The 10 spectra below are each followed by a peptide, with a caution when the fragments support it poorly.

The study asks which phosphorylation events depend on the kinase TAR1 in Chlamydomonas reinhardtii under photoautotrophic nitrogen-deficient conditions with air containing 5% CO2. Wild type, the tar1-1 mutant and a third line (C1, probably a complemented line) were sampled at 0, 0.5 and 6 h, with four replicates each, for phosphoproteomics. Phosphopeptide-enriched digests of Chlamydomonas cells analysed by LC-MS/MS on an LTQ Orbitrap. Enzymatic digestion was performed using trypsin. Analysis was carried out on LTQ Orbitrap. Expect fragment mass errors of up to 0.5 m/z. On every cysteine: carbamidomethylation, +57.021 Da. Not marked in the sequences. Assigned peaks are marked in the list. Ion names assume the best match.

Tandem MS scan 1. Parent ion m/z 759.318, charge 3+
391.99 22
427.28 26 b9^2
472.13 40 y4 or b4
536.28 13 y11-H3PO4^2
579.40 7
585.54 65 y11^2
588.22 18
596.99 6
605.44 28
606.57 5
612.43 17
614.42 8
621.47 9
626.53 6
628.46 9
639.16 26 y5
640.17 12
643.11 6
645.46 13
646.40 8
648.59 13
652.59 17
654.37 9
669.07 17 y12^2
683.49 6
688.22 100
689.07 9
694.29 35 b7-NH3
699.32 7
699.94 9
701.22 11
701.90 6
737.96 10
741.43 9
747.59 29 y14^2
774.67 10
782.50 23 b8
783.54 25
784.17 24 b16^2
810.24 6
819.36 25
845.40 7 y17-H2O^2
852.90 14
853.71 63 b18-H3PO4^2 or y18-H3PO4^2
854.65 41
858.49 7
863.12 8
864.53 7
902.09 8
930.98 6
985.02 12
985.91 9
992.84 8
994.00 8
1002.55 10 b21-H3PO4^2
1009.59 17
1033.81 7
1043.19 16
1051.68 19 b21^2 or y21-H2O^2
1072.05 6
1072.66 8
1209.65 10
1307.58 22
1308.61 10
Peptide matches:
  RGEEPAAAASS[Phospho]PSGAM[Oxidation]AS[Phospho]PSLR (prob. 65%)
  RGEEPAAAAS[Phospho]SPSGAM[Oxidation]AS[Phospho]PSLR (prob. 15%)
  RGEEPAAAASS[Phospho]PSGAM[Oxidation]ASPS[Phospho]LR (prob. 10%)
The doubt is over which residue is modified.

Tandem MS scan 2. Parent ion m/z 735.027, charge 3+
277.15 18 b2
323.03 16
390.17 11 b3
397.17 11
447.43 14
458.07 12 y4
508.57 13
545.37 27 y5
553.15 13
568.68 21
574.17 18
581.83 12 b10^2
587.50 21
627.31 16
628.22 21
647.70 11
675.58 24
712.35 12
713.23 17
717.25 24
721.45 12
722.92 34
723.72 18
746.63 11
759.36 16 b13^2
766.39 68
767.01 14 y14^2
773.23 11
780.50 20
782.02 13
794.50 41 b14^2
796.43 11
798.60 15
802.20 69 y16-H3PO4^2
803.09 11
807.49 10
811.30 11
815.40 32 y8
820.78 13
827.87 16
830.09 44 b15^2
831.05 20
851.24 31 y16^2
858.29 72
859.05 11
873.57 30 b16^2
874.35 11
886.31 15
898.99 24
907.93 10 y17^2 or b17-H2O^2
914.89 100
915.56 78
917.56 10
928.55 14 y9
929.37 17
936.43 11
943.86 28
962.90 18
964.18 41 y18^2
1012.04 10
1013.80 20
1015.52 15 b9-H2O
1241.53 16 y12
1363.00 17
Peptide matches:
  FELLAPQYAELLQAASSGS[Phospho]K (prob. 45%)
  FELLAPQYAELLQAASS[Phospho]GSK (prob. 45%)
  FELLAPQYAELLQAAS[Phospho]SGSK (prob. 5%)
The doubt is over which residue is modified.

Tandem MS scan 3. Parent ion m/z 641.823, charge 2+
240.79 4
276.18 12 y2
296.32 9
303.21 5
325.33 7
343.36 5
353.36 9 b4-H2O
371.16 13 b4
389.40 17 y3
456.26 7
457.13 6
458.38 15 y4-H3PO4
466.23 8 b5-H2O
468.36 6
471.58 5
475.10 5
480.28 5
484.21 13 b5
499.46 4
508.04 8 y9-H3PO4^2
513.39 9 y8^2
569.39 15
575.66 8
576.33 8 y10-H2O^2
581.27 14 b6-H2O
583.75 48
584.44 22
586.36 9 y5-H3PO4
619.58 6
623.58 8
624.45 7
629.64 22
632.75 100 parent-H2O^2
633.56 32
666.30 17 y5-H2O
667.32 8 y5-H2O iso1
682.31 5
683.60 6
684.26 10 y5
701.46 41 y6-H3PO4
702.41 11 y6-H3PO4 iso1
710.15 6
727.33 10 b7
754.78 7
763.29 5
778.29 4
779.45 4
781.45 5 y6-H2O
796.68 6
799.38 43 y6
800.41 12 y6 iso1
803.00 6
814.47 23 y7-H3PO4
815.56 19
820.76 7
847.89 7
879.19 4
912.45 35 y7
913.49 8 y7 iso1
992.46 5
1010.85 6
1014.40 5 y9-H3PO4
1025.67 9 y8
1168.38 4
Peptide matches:
  IGSLLDQS[Phospho]ITR (prob. 98%)

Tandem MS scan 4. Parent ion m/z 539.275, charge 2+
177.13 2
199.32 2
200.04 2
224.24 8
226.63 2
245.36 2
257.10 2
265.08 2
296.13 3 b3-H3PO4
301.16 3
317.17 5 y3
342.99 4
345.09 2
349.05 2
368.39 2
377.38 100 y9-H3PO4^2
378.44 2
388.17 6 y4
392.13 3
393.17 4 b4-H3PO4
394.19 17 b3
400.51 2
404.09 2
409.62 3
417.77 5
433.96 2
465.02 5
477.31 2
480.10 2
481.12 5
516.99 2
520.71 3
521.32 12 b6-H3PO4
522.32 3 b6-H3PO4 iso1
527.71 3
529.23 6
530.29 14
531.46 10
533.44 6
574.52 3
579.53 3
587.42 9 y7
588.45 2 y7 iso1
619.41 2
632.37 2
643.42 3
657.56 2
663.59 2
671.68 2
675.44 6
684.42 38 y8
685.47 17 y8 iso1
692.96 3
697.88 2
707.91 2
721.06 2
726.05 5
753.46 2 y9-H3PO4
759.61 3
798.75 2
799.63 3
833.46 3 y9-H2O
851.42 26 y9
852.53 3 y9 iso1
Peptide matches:
  LIS[Phospho]PGAAAAAR (prob. 99%)

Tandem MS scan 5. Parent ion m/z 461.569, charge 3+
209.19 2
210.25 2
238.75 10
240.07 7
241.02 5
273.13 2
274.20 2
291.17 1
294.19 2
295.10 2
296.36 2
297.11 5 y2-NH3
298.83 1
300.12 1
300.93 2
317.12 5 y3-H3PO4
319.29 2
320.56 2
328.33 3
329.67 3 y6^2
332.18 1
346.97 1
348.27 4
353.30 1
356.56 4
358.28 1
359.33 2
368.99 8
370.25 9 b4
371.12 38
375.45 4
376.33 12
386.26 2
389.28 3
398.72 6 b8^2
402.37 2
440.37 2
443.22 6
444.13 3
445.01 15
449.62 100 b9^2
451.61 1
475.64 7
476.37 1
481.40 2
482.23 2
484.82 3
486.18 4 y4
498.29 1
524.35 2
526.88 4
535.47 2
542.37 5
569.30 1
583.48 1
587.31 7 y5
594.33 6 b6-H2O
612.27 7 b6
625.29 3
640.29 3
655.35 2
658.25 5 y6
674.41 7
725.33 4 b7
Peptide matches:
  QAIGELLATATS[Phospho]K (prob. 50%)
  QAIGELLATAT[Phospho]SK (prob. 35%)
  QAIGELLAT[Phospho]ATSK (prob. 10%)
The doubt is over which residue is modified.

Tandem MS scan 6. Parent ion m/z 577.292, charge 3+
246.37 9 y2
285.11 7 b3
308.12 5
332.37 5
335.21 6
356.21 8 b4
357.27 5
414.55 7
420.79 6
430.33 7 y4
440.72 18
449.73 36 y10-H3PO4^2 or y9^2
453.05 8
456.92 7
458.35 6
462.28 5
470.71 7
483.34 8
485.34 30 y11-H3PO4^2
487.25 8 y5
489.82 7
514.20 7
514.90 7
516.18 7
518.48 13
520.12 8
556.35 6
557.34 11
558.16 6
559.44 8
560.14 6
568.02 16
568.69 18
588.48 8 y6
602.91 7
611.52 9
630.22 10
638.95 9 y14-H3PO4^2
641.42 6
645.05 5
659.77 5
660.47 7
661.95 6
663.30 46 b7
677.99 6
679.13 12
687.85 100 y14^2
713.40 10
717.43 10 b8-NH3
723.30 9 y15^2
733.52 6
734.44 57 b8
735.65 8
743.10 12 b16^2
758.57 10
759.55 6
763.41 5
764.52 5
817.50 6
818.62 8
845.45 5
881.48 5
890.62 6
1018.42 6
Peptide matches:
  VNAAPPLAPSGS[Phospho]TGALAR (prob. 55%)
  VNAAPPLAPS[Phospho]GSTGALAR (prob. 35%)
  VNAAPPLAPSGST[Phospho]GALAR (prob. 5%)
The doubt is over which residue is modified.

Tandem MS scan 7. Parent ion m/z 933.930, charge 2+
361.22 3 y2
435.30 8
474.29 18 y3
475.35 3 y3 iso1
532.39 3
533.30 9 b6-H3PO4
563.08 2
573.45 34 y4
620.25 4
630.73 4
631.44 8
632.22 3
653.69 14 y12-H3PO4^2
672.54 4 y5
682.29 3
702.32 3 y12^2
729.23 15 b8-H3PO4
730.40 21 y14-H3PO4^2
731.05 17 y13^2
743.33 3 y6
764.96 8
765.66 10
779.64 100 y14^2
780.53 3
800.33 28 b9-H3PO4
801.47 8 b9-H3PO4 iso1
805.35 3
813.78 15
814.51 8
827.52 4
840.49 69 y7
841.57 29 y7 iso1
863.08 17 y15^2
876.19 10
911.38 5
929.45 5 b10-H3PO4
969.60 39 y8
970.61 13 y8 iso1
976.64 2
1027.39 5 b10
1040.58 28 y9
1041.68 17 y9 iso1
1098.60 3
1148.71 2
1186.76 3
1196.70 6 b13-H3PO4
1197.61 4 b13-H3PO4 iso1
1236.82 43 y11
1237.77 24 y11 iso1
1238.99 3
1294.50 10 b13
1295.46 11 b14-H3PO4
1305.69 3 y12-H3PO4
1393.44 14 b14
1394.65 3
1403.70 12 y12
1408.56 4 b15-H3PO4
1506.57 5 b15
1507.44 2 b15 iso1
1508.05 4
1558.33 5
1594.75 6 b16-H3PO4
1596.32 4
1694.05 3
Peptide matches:
  AAS[Phospho]PGS[Phospho]PVAEPAVVLWR (prob. 99%)

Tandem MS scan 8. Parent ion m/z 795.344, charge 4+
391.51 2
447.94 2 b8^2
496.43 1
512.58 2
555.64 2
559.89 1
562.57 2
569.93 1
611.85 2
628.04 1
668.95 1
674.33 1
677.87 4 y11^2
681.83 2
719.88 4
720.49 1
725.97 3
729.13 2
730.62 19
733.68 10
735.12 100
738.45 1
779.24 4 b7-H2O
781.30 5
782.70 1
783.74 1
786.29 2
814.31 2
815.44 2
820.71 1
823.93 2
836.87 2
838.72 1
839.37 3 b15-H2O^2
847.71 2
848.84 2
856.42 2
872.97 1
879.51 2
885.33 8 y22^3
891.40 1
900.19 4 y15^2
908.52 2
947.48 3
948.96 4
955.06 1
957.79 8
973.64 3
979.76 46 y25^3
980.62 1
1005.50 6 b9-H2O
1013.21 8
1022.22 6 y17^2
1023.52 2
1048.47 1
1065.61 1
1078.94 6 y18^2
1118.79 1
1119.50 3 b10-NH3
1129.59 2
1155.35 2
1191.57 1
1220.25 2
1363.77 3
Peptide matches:
  ELPGERDPELEDSEVEDEPETERS[Phospho]PSK (prob. 70%)
  ELPGERDPELEDSEVEDEPETERSPS[Phospho]K (prob. 20%)
  ELPGERDPELEDSEVEDEPET[Phospho]ERSPSK (prob. 5%)
The doubt is over which residue is modified.

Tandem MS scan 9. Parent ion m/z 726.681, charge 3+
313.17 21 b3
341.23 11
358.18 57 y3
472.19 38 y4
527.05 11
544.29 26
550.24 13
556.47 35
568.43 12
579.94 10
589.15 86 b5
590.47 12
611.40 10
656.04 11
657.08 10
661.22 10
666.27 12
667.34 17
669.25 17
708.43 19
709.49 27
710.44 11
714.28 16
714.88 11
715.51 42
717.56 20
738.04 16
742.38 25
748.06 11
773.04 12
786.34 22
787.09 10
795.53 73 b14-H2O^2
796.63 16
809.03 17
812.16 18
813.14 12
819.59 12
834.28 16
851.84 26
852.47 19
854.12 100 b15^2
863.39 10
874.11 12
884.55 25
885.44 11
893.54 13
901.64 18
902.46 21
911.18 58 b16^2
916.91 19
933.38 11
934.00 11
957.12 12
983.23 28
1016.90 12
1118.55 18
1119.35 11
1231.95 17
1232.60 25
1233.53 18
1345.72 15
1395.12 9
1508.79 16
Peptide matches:
  NVVYLPNTGNM[Oxidation]LM[Oxidation]QVNPNQ (prob. 90%)

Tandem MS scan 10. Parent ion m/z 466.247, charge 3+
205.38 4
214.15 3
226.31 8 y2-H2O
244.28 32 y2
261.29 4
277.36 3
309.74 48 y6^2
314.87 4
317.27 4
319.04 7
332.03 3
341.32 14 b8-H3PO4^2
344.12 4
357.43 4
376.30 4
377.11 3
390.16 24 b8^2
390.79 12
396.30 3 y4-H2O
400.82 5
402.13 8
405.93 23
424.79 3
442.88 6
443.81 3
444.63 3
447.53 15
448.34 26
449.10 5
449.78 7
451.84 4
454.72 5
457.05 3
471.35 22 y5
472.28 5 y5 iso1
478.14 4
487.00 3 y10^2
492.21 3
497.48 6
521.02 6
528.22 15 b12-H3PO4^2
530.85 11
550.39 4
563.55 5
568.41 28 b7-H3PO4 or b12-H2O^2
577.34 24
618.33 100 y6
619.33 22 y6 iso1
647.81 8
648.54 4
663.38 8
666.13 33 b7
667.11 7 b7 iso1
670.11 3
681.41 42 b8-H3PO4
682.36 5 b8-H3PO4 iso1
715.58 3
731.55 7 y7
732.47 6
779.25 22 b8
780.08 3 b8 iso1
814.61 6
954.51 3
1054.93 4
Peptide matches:
  GTVS[Phospho]LGALFGGLPK (prob. 80%)
  GT[Phospho]VSLGALFGGLPK (prob. 20%)
The doubt is over which residue is modified.